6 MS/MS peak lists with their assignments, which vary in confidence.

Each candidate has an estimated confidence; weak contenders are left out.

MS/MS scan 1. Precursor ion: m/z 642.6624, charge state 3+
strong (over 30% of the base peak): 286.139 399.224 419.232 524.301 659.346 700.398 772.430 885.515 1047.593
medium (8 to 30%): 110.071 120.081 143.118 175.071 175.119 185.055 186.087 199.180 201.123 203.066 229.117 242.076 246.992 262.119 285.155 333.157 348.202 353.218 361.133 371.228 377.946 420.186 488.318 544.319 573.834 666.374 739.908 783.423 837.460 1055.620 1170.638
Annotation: y1 +R (175.119) | y4 +TVL (488.318) | y6 +PN(+0.98) (700.398) | y7 +H (837.460) | y7++ (419.232) | y9 +PL (1047.593) | y9++ (524.301) | y10++ +V (573.834) | y12++ +NA (666.374) | y13++ +F (739.908) | y14++ +S (783.423) | b2 +DS (203.066) | b4 +GT (361.133) | b2-H2O (185.055) | b3-H2O (242.076) | a2 (175.071) | NA internal (186.087) | TV internal (201.123) | FN internal (262.119) | NAV internal (285.155) | FNA internal (333.157) | PLH internal (348.202) | SFNA internal (420.186) | H immonium (110.071) | F immonium (120.081)
Match: DSGTSFNAVPLHPN(+0.98)TVLR
Match probability: 99%
PTMs: deamidation on N14; Order not shown by the fragments: D1-S2, G3-T4, N7-A8, P10-L11, P13-N14, T15-L17
Apparently also in the isolation window: IDGLLIDQIQR (2+), giving b2 (229.117) | b3 (286.139) | b4 (399.224) | y4 (544.319) | y5 (659.346) | y6 (772.430) | y7 (885.515) | y9 (1055.620) | y10 (1170.638)

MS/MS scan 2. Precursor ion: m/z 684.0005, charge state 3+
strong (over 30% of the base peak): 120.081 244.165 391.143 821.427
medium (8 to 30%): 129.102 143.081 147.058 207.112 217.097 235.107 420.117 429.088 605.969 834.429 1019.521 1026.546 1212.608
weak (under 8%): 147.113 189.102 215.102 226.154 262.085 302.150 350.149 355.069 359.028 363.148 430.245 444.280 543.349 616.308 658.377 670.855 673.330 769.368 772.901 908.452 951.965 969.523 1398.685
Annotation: y1 +K (147.113) | y2 +P (244.165) | y4 +SL (444.280) | y5 +V (543.349) | y6 +D (658.377) | y9 +PDV (969.523) | y10 +G (1026.546) | y12 +GE (1212.608) | y13++ +K (670.855) | y15++ +GF (772.901) | y16++ +P (821.427) | y1-H2O (129.102) | y2-H2O (226.154) | b3-H2O (391.143) | DV internal (215.102) | PGF internal (302.150) | PGFK internal (430.245) | PGFKGE internal (616.308) | F immonium (120.081)
Match: (+43.01)-FSMPGFKGEGPDVDVSLPK
Match probability: 99%
PTMs: carbamylation on the N-terminus; Order not shown by the fragments: F1-M3, G5-F6, G8-E9, P11-V13, S16-L17

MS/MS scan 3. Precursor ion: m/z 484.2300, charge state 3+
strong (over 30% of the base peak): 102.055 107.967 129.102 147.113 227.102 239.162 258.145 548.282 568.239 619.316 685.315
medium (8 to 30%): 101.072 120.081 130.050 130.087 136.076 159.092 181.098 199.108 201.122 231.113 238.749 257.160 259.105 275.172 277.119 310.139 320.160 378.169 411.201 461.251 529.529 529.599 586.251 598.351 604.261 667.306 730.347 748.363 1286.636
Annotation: y1 +K (147.113) | y2 +Q (275.172) | y3 +W (461.251) | y4 +S (548.282) | y5 +A (619.316) | y6 +Q(+0.98) (748.363) | b2 +EF (277.119) | b3 +T (378.169) | b5 +PE (604.261) | y1-H2O (129.102) | y1-NH3 (130.087) | y2-H2O (257.160) | y2-NH3 (258.145) | y6-H2O (730.347) | b2-H2O (259.105) | b5-H2O (586.251) | b6-H2O (685.315) | a1 (102.055) | TP-H2O internal (181.098) | TP internal (199.108) | PE internal (227.102) | Q immonium (101.072) | F immonium (120.081) | W immonium (159.092)
Match: EFTPEVQ(+0.98)ASWQK
Match probability: 90%
PTMs: deamidation on Q7; Order not shown by the fragments: E1-F2, P4-E5

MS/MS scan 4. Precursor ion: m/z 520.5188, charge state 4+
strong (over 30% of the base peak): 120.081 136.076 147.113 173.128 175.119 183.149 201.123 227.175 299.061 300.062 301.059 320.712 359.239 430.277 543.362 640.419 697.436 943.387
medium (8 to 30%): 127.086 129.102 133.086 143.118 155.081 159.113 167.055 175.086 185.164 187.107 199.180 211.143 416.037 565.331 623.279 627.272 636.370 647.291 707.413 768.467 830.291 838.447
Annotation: y1 +R (175.119) | y3 +LA (359.239) | y4 +A (430.277) | y5 +L (543.362) | y6 +P (640.419) | y6++ (320.712) | y7 +G (697.436) | y8 +A (768.467) | b2 +IS (201.123) | b8 (943.387) | b12-H2O++ (647.291) | a2 (173.128) | GP-CO internal (127.086) | GP internal (155.081) | PL-CO internal (183.149) | PL internal (211.143)
Match: ISMSHEEEPLGTAGPLALAR
Match probability: 90%
PTMs: none; Order not shown by the fragments: I1-S2, M3-E8, P9-T12, L18-A19

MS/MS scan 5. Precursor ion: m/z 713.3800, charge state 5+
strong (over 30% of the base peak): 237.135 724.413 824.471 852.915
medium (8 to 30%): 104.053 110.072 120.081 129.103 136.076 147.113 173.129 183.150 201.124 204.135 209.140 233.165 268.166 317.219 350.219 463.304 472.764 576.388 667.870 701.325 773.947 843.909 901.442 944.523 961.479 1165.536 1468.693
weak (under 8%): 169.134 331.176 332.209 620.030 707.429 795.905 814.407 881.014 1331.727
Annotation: y1 +K (147.113) | y2 +G (204.135) | y3 +I (317.219) | y11++ (667.870) | y12++ +I (724.413) | y13++ +V (773.947) | y14++ +T (824.471) | y15++ +I (881.014) | y16+++ +P (620.030) | b2 +HV (237.135) | b3 +I (350.219) | b4 +I (463.304) | b5 +L (576.388) | b6 +M (707.429) | b16++ (852.915) | b17++ +P (901.442) | y1-H2O (129.103) | b3-H2O (332.209) | b16-H2O++ (843.909) | a2 (209.140) | TV-CO internal (173.129) | TV internal (201.124) | M immonium (104.053) | H immonium (110.072) | Y immonium (136.076)
Match: HVIILMTDGLHNMGGDPITVIDEIRDLLYIGK via the M+1 peak
Match probability: 80%
Other contenders: HVIILMTDGLHN(+0.98)MGGDPITVIDEIRDLLYIGK 5%

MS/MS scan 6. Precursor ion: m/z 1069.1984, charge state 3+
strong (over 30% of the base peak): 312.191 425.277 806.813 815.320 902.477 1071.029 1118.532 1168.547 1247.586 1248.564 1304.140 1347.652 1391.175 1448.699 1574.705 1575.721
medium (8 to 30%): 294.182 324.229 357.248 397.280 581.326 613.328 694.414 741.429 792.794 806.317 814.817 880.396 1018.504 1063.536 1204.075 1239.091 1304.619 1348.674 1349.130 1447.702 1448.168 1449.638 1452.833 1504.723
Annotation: y3 +PIK (357.248) | y8 (902.477) | y21++ (1168.547) | y22++ +A (1204.075) | y23++ +S (1247.586) | y24++ +L (1304.140) | y25++ +S (1347.652) | y26++ +S (1391.175) | y27++ +L (1447.702) | b3 +TPL (312.191) | b4 +L (425.277) | y23-NH3++ (1239.091) | b3-H2O (294.182) | b6-H2O (581.326) | b7-H2O (694.414) | a4 (397.280) | precursor-NH3+++ (1063.536) | PLL internal (324.229)
Match: TPLLSSLSATSNNSTVAC(+57.02)IDRN(+0.98)GLQSC(+57.02)PIK
Match probability: 80%

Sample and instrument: Taxon: Homo sapiens. Protease for the digest: trypsin. Which fragmentation method? HCD.